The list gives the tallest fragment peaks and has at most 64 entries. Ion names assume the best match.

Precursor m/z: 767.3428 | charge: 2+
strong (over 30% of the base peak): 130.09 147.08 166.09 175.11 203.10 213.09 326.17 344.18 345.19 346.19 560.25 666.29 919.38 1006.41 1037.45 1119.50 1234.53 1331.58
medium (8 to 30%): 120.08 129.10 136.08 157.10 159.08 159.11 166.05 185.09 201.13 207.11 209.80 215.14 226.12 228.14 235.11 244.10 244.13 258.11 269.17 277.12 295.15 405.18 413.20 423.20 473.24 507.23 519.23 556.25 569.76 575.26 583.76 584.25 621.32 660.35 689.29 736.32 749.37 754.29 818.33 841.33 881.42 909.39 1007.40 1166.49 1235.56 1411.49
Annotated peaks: 166.09 y1 +F; 560.25 y4 +HQE; 689.29 y5 +E; 818.33 y6 +E; 919.38 y7 +T; 1006.41 y8 +S; 1119.50 y9 +L; 1234.53 y10 +D; 1331.58 y11 +P; 666.29 y11++; 203.10 b2 +TT; 556.25 b10++; 277.12 y2-H2O; 405.18 y3-H2O; 185.09 b2-H2O; 175.11 a2; 413.20 int(PDLS); 120.08 imm. F
First choice: TTPDLSTEEHQEF
Est. probability: 99%
Molecular formula: C65H96N16O27 | Calculated mass: 1532.6631 Da | Precursor error: +5.2 ppm | Bond coverage: 10 of 12 | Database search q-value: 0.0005 | Taxon: Danio rerio

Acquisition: The sample analysed here came from Danio rerio. Zebrafish carrying CRISPR knockout alleles of naa80, the actin N-terminal acetyltransferase, were used to test whether Naa80 acetylates actins in vivo. Skeletal muscle, heart and gut from wild-type, heterozygous and homozygous (two allele) adult fish were analysed by shotgun proteomics to read actin N-terminal acetylation status. Tissue lysis in NP-40 buffer, reduction/alkylation, protein aggregation capture on magnetic beads, trypsin/LysC digestion, C18 desalting; nanoLC 50 cm C18, 195 min gradient, Orbitrap Exploris 480 DDA Top15 HCD. Recorded for this sample: material: gut; genotype: wild type. Protease: trypsin. Instrument: Orbitrap Exploris 480, HCD.